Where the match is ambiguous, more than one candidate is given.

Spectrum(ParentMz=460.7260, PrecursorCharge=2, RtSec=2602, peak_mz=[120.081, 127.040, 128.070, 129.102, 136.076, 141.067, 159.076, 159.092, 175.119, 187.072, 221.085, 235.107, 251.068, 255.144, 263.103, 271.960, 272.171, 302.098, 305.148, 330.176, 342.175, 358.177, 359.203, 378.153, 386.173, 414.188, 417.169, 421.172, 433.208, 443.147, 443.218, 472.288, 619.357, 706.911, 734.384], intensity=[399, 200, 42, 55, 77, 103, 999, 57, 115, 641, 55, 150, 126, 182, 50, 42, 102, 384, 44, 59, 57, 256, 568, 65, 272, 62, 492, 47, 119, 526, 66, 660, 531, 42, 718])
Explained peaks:
m/z 120.08: immonium F
m/z 159.08: a(2)
m/z 175.12: y(1)
m/z 187.07: b(2)
m/z 235.11: internal DF-28
m/z 255.14: y(2)-17
m/z 263.10: internal DF
m/z 272.17: y(2)
m/z 302.10: b(3)
m/z 342.18: y(3)-17
m/z 359.20: y(3)
m/z 472.29: y(4)
m/z 619.36: y(5)
m/z 734.38: y(6)
Proposed sequence: DADFLSPR
Probability: 99%
Alternatives: nothing close
Explained intensity: 66%
Bonds covered: 6 of 7
Measured neutral mass: 919.437 Da
Order not shown by the fragments: D1-A2

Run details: Species in the dataset: Lathyrus oleraceus and Aspergillus oryzae RIB40. The sample: material: aqueous extract of colonized pea; time: 7 days; medium: whole yellow pea (solid-state fermentation). Digestion: trypsin. The data come from Orbitrap Exploris 480.